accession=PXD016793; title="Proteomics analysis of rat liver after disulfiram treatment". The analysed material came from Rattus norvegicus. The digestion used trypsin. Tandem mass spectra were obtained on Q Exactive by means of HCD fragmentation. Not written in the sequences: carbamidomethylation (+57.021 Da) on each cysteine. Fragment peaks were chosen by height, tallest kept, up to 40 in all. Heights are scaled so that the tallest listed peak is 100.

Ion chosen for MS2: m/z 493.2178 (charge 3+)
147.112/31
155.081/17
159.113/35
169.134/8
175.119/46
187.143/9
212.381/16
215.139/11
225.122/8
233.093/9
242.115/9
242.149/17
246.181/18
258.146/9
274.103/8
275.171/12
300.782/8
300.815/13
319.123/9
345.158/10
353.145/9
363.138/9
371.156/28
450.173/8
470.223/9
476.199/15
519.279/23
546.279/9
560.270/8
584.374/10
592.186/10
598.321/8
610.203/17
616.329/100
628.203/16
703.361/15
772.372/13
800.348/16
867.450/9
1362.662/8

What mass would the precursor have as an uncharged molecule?
It comes to 1476.632 Da, via (m/z − 1.00728) × 3.

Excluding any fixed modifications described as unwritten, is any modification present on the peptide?
No, nothing to report.

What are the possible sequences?
- ENHSCFSPGSEVK (very strong, 99%)

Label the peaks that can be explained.
147.112 -> y1; 242.115 -> int. SPG; 246.181 -> y2; 274.103 -> int. GSE; 363.138 -> b3-18; 371.156 -> int. PGSE; 450.173 -> b4-18; 470.223 -> int. PGSEV; 519.279 -> y5; 598.321 -> y6-18; 610.203 -> b5-18; 616.329 -> y6; 703.361 -> y7

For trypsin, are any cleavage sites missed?
Missed sites: 0.

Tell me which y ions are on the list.
y1, y2, y5, y6 and y7.